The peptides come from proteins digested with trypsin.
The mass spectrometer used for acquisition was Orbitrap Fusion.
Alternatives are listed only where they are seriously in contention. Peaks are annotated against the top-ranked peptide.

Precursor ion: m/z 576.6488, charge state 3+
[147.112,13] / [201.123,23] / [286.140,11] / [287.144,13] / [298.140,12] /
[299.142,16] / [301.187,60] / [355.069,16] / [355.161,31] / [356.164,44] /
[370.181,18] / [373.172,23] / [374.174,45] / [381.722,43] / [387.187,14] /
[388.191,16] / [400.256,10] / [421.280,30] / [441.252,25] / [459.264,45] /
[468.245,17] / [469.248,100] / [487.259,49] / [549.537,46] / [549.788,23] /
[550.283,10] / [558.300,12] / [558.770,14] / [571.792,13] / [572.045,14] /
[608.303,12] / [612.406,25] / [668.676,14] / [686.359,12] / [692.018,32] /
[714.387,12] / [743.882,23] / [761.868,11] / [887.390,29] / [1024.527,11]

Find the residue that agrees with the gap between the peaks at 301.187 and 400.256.
A difference of 99.069 is observed; it matches valine (V), residue mass 99.068.

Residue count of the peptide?
The peptide has 15 residues.

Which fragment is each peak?
| m/z | ion |
|---|---|
| 301.187 | y3 |
| 421.280 | y8^2 |
| 887.390 | b7 |
| 612.406 | y6 |
| 743.882 | y13^2 |
| 558.770 | b9^2 |
| 147.112 | y1 |
| 608.303 | b10^2 |
| 686.359 | y12^2 |
| 714.387 | b12^2 |
| 400.256 | y4 |

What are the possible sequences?
- LKDHYDDTKVIVPGK (prob. 99%)

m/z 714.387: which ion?
At m/z 714.387: b12^2, corresponding to the first 12 residues (LKDHYDDTKVIV), charge 2+.

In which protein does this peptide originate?
Beta sliding clamp (dnaN, A0ABV1D4G5, Enterocloster hominis), residues 185 to 199.

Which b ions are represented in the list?
b7, b9, b10 and b12.

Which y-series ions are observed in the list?
y1, y3, y4, y6, y8, y12 and y13.